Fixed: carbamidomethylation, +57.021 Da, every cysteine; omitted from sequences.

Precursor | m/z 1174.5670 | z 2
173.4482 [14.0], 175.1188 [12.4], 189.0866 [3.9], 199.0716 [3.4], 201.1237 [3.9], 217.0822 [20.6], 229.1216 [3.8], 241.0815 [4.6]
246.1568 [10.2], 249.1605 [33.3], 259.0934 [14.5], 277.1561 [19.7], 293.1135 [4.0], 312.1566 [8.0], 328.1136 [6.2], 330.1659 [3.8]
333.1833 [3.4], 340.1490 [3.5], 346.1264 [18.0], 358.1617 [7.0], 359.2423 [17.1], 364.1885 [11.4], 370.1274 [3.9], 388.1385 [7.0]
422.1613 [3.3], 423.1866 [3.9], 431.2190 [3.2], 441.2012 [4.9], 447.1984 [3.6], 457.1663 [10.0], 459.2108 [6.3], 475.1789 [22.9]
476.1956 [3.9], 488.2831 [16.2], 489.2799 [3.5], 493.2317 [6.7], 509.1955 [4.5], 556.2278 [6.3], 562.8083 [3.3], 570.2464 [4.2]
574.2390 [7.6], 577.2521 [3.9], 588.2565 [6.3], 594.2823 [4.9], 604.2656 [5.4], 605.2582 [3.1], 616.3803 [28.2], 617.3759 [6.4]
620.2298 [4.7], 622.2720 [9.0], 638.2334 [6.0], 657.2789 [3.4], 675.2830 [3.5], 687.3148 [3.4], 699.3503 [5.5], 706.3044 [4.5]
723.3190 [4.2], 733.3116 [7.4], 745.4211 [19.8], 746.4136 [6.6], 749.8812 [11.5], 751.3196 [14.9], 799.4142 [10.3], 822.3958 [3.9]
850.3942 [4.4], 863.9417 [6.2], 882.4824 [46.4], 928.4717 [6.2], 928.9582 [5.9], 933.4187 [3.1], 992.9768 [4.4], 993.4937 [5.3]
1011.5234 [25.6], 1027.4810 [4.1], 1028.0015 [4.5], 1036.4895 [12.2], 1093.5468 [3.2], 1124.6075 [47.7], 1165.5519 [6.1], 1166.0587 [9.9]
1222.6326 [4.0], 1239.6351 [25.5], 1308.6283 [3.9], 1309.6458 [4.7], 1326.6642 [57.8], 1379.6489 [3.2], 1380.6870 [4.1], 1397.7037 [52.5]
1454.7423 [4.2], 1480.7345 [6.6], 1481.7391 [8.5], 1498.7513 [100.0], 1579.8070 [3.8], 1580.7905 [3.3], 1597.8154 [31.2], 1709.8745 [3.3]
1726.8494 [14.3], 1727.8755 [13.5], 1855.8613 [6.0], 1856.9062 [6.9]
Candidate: YLSEEEVTASDLEHEKEIAR
Match probability: 99%
Next best: none found
PTMs: none
Monoisotopic mass: 2347.1179 Da
Precursor mass error: +0.6 ppm
Explained intensity: 78%
Bond coverage: 18 of 19
From protein: Elongation factor Ts (tsf, Q8R600)
Location: 196-215
Observed mass: 2347.119 Da
Order not shown by the fragments: Y1-L2
Peak annotations:
* 175.1188 = y1 +R
* 246.1568 = y2 +A
* 359.2423 = y3 +I
* 488.2831 = y4 +E
* 616.3803 = y5 +K
* 745.4211 = y6 +E
* 882.4824 = y7 +H
* 1011.5234 = y8 +E
* 1124.6075 = y9 +L
* 1239.6351 = y10 +D
* 1326.6642 = y11 +S
* 1397.7037 = y12 +A
* 699.3503 = y12^2
* 1498.7513 = y13 +T
* 749.8812 = y13^2
* 1597.8154 = y14 +V
* 799.4142 = y14^2
* 1726.8494 = y15 +E
* 863.9417 = y15^2
* 992.9768 = y17^2 +EE
* 1036.4895 = y18^2 +S
* 277.1561 = b2 +YL
* 364.1885 = b3 +S
* 493.2317 = b4 +E
* 622.2720 = b5 +E
* 751.3196 = b6 +E
* 850.3942 = b7 +V
* 1309.6458 = y11-NH3
* 1380.6870 = y12-NH3
* 1480.7345 = y13-H2O
* 1481.7391 = y13-NH3
* 1579.8070 = y14-H2O
* 1580.7905 = y14-NH3
* 1027.4810 = y18-H2O^2
* 604.2656 = b5-H2O
* 733.3116 = b6-H2O
* 933.4187 = b8-H2O
* 249.1605 = a2
* 594.2823 = a5
* 723.3190 = a6
* 1165.5519 = precursor-H2O^2
* 1166.0587 = precursor-NH3^2
* 189.0866 = SE-CO internal
* 199.0716 = SE-H2O internal
* 201.1237 = LS internal
* 217.0822 = SE internal
* 241.0815 = EE-H2O internal
* 259.0934 = EE internal
* 312.1566 = LSE-H2O internal
* 328.1136 = SEE-H2O internal
* 330.1659 = LSE internal
* 340.1490 = EEV-H2O internal
* 346.1264 = SEE internal
* 358.1617 = EEV internal
* 370.1274 = EEE-H2O internal
* 388.1385 = EEE internal
* 459.2108 = LSEE internal

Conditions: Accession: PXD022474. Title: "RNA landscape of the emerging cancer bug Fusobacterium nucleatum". Source organism: Fusobacterium nucleatum subsp. nucleatum ATCC 23726. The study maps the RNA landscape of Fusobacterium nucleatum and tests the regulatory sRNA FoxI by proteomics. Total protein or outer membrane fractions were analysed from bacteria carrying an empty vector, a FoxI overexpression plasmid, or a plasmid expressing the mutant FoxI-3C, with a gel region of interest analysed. Experimental condition: strain: ATCC 23726. The peptides result from digestion with trypsin. Spectra were recorded on Orbitrap Fusion using HCD fragmentation.